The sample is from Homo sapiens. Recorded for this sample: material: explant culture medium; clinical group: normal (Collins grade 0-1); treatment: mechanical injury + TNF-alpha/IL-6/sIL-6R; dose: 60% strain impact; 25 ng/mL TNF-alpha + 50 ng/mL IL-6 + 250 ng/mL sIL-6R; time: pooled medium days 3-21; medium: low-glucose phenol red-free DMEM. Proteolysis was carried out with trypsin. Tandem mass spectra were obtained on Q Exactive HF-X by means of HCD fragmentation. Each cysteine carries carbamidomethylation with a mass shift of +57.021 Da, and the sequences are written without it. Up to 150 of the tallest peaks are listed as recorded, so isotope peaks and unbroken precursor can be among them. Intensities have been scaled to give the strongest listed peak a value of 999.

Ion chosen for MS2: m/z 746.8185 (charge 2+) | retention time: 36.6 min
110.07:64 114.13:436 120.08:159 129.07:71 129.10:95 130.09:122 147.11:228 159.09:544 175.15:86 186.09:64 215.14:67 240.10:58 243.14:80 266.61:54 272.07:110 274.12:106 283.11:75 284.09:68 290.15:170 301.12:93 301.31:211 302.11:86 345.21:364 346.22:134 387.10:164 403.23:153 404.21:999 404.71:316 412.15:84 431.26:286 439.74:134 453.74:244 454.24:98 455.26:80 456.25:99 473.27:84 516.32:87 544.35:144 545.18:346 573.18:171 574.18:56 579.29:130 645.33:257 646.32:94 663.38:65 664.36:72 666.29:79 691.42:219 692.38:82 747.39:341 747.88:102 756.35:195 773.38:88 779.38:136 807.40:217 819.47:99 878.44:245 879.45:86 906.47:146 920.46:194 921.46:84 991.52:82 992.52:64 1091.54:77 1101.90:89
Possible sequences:
* [Gln->pyro-Glu]-QCDWFQGDQPTK: 99%
Precursor error: +9.1 ppm | Share of listed intensity explained: 35% | Backbone bonds with an ion: 8 of 11 | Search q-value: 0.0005 | Neutral mass: 1491.622 Da
Ions assigned:
120.08,imm. F
129.10,y(1)-H2O
130.09,y(1)-NH3
147.11,y(1)
159.09,imm. W
272.07,b(2)
301.12,QGD internal
345.21,y(3)
346.22,y(3) isotope
387.10,b(3)
455.26,y(4)-H2O
456.25,y(4)-NH3
473.27,y(4)
545.18,a(4)
573.18,b(4)
574.18,b(4) isotope
645.33,y(6)
756.35,y(7)-NH3
773.38,y(7)
920.46,y(8)
921.46,y(8) isotope